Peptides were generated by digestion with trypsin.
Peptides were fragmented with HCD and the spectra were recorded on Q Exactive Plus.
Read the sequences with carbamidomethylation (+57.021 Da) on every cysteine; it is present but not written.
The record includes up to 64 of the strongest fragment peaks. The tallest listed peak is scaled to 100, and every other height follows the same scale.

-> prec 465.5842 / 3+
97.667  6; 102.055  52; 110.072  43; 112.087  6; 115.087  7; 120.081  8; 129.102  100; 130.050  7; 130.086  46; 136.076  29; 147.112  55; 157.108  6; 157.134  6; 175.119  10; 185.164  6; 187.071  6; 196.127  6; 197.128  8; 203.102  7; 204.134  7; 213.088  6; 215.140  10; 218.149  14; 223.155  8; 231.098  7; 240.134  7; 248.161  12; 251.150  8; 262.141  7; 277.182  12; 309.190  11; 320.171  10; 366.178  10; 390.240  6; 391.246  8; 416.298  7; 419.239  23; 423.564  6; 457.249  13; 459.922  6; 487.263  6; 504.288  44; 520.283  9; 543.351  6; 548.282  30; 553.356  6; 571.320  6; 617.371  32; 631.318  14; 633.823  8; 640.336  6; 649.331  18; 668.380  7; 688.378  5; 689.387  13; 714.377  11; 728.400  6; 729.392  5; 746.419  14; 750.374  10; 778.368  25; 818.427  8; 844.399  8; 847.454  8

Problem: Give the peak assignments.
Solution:
mz,ion
147.112,y1
504.288,y4
617.371,y5
309.190,y5(2+)
746.419,y6
847.454,y7
320.171,b2
419.239,b3
548.282,b4
649.331,b5
778.368,b6
129.102,y1-H2O
130.086,y1-NH3
487.263,y4-NH3
728.400,y6-H2O
729.392,y6-NH3
631.318,b5-H2O
391.246,a3
520.283,a4
750.374,a6
203.102,int. ET-CO
213.088,int. ET-H2O
231.098,int. ET
102.055,immonium E
112.087,immonium R-NH3
136.076,immonium Y

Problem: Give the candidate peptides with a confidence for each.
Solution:
1. RYVETEINRSK (confidence 0.99)

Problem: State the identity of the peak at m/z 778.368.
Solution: m/z 778.368 is identified as b6, representing the first 6 residues (RYVETE), charge 1+.

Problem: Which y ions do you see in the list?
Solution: y1, y4, y5, y6 and y7.

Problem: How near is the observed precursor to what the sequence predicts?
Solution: m/z calculated: 465.5844. Resulting error: -0.4 ppm.